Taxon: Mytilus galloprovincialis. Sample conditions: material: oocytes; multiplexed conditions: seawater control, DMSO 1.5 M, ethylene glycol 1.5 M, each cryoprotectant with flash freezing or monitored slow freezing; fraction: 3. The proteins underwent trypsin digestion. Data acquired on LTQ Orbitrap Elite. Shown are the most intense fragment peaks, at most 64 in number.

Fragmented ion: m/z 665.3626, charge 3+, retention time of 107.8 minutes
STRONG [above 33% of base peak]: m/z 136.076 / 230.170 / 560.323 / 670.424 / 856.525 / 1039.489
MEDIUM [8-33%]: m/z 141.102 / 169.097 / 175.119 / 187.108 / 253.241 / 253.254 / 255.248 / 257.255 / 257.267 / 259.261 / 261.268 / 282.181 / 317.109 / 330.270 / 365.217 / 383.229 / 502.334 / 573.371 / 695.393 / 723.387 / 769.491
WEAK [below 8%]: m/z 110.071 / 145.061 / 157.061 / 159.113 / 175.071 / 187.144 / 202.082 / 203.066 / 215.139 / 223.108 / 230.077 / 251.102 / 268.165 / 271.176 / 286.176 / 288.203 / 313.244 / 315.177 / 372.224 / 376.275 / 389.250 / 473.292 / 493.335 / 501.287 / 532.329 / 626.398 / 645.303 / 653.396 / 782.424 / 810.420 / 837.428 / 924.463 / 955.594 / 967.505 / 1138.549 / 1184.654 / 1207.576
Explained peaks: y1 +R 175.119 | y2 +I 288.203 | y3 +T 389.250 | y4 +L 502.334 | y5 +A 573.371 | y6 +P 670.424 | y7 +V 769.491 | y8 +S 856.525 | y9 +V 955.594 | y12 +GGD 1184.654 | b2 +SD 203.066 | b3 +K(tmt) 560.323 | b4 +Y 723.387 | b5 +S 810.420 | b7 +GG 924.463 | b8 +D 1039.489 | b9 +V 1138.549 | y2-NH3 271.176 | y3-NH3 372.224 | y6-NH3 653.396 | b10-H2O 1207.576 | a2 175.071 | a3 532.329 | a4 695.393 | a5 782.424 | int PA-CO 141.102 | int SG 145.061 | int VS-CO 159.113 | int PA 169.097 | int VS 187.108 | int LT-CO 187.144 | int SGG 202.082 | int LT 215.139 | int YS-CO 223.108 | int GGD 230.077 | int YS 251.102 | int VPA 268.165 | int PAL 282.181 | int VSV 286.176 | int SGGD 317.109 | int VSVP 383.229 | int DK(tmt) 473.292 | imm(Y) 136.076 | intact tag 230.170
Proposed sequence: SDK(tmt)YSGGDVSVPALTIR (prob. 99%)
Modified residues: a TMT 6/10/11-plex tag on K3 | Chemical formula: C84[13C]4H145N22[15N]O29 | Monoisotopic mass: 1993.0683 Da | Intensity explained: 80% | Taxon: Mytilus galloprovincialis | Residues whose order the peaks leave open: S1-D2